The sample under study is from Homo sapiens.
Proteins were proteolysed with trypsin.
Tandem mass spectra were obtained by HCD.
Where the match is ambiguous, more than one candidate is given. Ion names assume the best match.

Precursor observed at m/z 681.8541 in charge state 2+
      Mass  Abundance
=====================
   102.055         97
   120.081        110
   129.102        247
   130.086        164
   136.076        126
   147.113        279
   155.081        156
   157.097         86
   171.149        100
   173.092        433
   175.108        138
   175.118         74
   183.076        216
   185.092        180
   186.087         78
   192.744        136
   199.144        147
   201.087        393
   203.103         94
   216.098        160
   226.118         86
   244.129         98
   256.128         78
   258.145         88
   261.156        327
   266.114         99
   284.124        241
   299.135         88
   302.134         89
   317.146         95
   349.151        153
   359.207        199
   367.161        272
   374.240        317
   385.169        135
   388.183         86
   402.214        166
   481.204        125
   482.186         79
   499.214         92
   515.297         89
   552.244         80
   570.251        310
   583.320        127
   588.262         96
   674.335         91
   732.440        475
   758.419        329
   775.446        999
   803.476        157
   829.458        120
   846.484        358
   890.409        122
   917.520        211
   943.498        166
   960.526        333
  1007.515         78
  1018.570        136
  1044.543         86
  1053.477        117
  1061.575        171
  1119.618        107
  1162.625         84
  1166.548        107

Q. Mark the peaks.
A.
ion	m/z
y1	147.11
y6	775.45
y7	846.48
y8	960.53
y9	1061.58
y10	1162.63
b2	201.09
b3	302.13
b6	588.26
y1-H2O	129.10
y1-NH3	130.09
y2-H2O	244.13
y6-NH3	758.42
y7-NH3	829.46
y8-NH3	943.50
y9-NH3	1044.54
b2-H2O	183.08
b3-H2O	284.12
b4-H2O	385.17
b5-H2O	499.21
b6-H2O	570.25
a1	102.06
a2	173.09
int. TT-CO	175.11
int. TT-H2O	185.09
int. NA	186.09
int. TT	203.10
int. TN	216.10
int. TTN-H2O	299.14
int. TTN	317.15
int. ATTN	388.18
Imm-F	120.08

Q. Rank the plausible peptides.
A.
* EATTNAPFRLN[Deamidated]K: 90%
* EATTNAPFR[Deamidated]LNK: 10%
Same sequence; the site is what is uncertain.

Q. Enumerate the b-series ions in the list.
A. b2, b3 and b6.